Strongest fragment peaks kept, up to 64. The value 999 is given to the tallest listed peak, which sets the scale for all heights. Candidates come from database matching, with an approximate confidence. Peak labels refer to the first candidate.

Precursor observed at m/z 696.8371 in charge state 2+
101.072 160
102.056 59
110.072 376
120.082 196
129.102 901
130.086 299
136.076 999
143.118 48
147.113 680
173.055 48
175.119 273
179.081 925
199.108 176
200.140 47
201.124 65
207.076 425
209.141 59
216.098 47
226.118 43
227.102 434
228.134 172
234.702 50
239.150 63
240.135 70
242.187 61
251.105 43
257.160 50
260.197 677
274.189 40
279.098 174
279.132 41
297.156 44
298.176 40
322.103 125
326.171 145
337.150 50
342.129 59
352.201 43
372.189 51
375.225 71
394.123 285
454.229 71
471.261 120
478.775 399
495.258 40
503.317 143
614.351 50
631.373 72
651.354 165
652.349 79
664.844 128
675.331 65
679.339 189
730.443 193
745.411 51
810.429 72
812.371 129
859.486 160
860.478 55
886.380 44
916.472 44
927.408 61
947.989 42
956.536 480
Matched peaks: 147.113 y1 +K, 260.197 y2 +I, 375.225 y3 +D, 503.317 y4 +K, 631.373 y5 +Q, 730.443 y6 +V, 859.486 y7 +E, 956.536 y8 +P, 478.775 y8++, 207.076 b1 +(carb)-Y, 322.103 b2 +D, 129.102 y1-H2O, 130.086 y1-NH3, 242.187 y2-H2O, 614.351 y5-NH3, 179.081 a1, 199.108 PE-CO internal, 200.140 VQ-CO internal, 227.102 PE internal, 228.134 VQ internal, 257.160 QK internal, 326.171 PEV internal, 342.129 DPE internal, 372.189 QKD internal, 454.229 PEVQ internal, 101.072 Q immonium, 102.056 E immonium, 136.076 Y immonium
Peptide matches: {"(carb)-YDDPEVQKDIK": "99%"}
Modifications: carbamylation on the N-terminus
Formula: C60H93N15O23
Calculated monoisotopic mass: 1391.6569 Da
Precursor mass error: +2.0 ppm
Backbone bonds with an ion: 10 of 10
From protein: Stress-70 protein, mitochondrial (HSPA9, P38646)
Species: Homo sapiens
Observed mass: 1391.660 Da

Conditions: Derived from Homo sapiens. The sample: material: lung tissue; clinical group: lung squamous cell carcinoma tumor; method: label-free LC-MS/MS, Q Exactive, basic reversed-phase fractionation; fraction: bRPLC fraction 07. Enzyme used for proteolysis: trypsin. These are HCD spectra.